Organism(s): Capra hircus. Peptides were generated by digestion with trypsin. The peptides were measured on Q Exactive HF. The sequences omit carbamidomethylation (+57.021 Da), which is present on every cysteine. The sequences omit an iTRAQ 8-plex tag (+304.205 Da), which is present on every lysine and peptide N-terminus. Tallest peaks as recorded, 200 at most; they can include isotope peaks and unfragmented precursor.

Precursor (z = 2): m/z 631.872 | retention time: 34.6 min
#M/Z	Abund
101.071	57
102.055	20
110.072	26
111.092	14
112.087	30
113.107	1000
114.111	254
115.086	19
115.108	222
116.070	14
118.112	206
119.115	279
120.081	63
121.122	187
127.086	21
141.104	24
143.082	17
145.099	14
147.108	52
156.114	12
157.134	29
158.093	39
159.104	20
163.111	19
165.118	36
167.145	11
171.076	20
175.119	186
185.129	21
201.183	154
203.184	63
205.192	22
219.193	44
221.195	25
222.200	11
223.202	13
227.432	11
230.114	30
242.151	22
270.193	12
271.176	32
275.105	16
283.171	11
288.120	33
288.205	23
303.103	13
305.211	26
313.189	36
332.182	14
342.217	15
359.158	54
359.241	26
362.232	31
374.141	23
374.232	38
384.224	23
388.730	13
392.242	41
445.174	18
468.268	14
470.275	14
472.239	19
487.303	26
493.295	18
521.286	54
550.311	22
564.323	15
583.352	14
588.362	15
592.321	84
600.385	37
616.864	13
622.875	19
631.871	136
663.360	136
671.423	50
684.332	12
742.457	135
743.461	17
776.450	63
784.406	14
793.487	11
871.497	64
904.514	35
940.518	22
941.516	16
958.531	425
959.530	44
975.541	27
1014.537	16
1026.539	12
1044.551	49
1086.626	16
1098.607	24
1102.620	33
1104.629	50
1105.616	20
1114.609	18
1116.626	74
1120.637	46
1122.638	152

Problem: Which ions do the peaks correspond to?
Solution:
| m/z | ion |
|---|---|
| 175.119 | y(1) +R |
| 288.205 | y(2) +I |
| 359.241 | y(3) +A |
| 487.303 | y(4) +Q |
| 600.385 | y(5) +L |
| 671.423 | y(6) +A |
| 742.457 | y(7) +A |
| 871.497 | y(8) +E |
| 392.242 | b(1) +S |
| 521.286 | b(2) +E |
| 592.321 | b(3) +A |
| 663.360 | b(4) +A |
| 776.450 | b(5) +L |
| 904.514 | b(6) +Q |
| 975.541 | b(7) +A |
| 158.093 | y(1)-NH3 |
| 270.193 | y(2)-H2O |
| 271.176 | y(2)-NH3 |
| 342.217 | y(3)-NH3 |
| 470.275 | y(4)-NH3 |
| 583.352 | y(5)-NH3 |
| 958.531 | b(7)-NH3 |
| 493.295 | a(2) |
| 564.323 | a(3) |
| 622.875 | precursor-H2O²⁺ |
| 631.871 | precursor²⁺ |
| 115.086 | int AA-CO |
| 143.082 | int AA |
| 157.134 | int AL-CO |
| 185.129 | int AL |
| 242.151 | int LQ |
| 313.189 | int ALQ |
| 384.224 | int AALQ |
| 101.071 | immonium Q |
| 102.055 | immonium E |
| 112.087 | immonium R-NH3 |
| 305.211 | tag ion |
| 113.107 | tag reporter |
| 114.111 | tag reporter |
| 115.108 | tag reporter |
| 118.112 | tag reporter |
| 119.115 | tag reporter |
| 121.122 | tag reporter |
| 743.461 | y(7) iso1 |
| 959.530 | b(7)-NH3 iso1 |

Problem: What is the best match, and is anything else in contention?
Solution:
#1 SEAALQAIR 99%

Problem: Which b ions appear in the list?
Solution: b1, b2, b3, b4, b5, b6 and b7.